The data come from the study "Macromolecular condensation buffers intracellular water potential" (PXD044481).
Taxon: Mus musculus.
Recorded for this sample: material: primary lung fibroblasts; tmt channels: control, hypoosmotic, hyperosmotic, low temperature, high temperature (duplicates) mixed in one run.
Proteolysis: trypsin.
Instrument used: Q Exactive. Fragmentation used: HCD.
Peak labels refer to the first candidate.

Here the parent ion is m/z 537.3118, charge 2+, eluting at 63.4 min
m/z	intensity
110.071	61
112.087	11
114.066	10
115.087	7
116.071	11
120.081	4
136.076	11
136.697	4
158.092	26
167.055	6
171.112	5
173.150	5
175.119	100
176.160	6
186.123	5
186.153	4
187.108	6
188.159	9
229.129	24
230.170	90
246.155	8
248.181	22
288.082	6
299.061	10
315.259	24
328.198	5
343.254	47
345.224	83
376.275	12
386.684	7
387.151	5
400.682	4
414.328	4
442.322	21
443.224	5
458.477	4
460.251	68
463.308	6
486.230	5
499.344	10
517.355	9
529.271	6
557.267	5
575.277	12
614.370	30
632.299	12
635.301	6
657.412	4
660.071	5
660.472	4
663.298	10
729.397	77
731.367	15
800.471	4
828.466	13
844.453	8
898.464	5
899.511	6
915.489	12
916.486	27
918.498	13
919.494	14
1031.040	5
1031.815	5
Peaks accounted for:
175.119: y1
230.170: intact tag
345.224: y3
729.397: b5
460.251: y4
343.254: b1
614.370: b4
158.092: y1-NH3
315.259: a1
229.129: y2-NH3
442.322: b2
731.367: y7
828.466: b6
575.277: y5
632.299: y6
112.087: immonium R-NH3
499.344: b3
246.155: y2
899.511: b7
288.082: internal GN(deam)D
387.151: internal VGN(deam)D
557.267: y5-H2O
328.198: y3-NH3
171.112: internal VA
443.224: y4-NH3
800.471: a6
414.328: a2
First choice: (tmt)-LVGN(deam)DVAR
ID confidence: secure, 99%
Elemental formula: C43[13C]4H81N12[15N]O15; Theoretical neutral mass: 1072.6080 Da; Residues whose order the peaks leave open: none